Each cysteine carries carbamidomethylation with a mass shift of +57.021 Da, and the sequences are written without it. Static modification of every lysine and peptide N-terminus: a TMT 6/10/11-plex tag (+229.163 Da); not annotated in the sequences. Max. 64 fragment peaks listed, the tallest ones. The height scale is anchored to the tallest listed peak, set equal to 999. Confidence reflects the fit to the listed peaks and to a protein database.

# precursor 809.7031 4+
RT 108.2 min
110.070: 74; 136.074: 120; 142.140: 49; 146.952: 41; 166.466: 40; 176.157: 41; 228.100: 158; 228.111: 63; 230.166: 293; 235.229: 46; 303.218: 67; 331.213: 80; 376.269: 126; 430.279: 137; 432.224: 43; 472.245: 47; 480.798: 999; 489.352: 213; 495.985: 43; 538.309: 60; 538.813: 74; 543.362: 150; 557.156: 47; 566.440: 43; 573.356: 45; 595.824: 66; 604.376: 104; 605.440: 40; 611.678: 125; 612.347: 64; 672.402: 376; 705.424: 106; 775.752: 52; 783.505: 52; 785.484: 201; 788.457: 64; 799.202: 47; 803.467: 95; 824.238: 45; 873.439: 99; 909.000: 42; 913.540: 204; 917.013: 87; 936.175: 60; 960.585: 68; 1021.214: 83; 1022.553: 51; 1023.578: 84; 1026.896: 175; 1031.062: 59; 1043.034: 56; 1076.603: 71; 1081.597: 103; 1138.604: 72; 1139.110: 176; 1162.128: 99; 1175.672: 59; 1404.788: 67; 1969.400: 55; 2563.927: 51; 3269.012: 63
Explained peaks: 376.27 is y1 +K, 489.35 is y2 +L, 604.38 is y3 +D, 705.42 is y4 +T, 960.59 is y6 +VR, 480.80 is y6^2, 538.31 is y7^2 +D, 595.82 is y8^2 +D, 917.01 is y12^2, 611.68 is y12^3, 1031.06 is y14^2 +LD, 1162.13 is y16^2 +YV, 936.18 is y20^3, 331.21 is b1 +T, 430.28 is b2 +V, 543.36 is b3 +L, 672.40 is b4 +E, 785.48 is b5 +L, 913.54 is b6 +Q, 1076.60 is b7 +Y, 1175.67 is b8 +V, 1023.58 is b14^2, 1138.60 is b16^2 +DD, 1022.55 is y14-NH3^2, 303.22 is a1, 472.25 is internal-DVRT, 136.07 is imm Y, 230.17 is intact tag, 538.81 is y7^2 13C, 1139.11 is b16^2 13C
Possible identities: {"TVLELQYVLDKLGDDDVRTDLK": 0.99}
Chemical formula: C136[13C]12H246N31[15N]3O45; Share of listed intensity explained: 69%; Organism: Mus musculus; Neutral mass: 3234.783 Da

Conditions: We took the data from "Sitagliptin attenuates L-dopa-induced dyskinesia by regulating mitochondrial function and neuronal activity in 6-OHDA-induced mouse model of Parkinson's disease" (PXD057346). organism=Mus musculus. Conditions of this sample: run type: fraction series; material: striatum; mixed conditions: vehicle + L-dopa and sitagliptin + L-dopa; fraction: fraction 11. The sample was digested using trypsin. The fragmentation method was HCD, and the measurements were made on Orbitrap Exploris 240.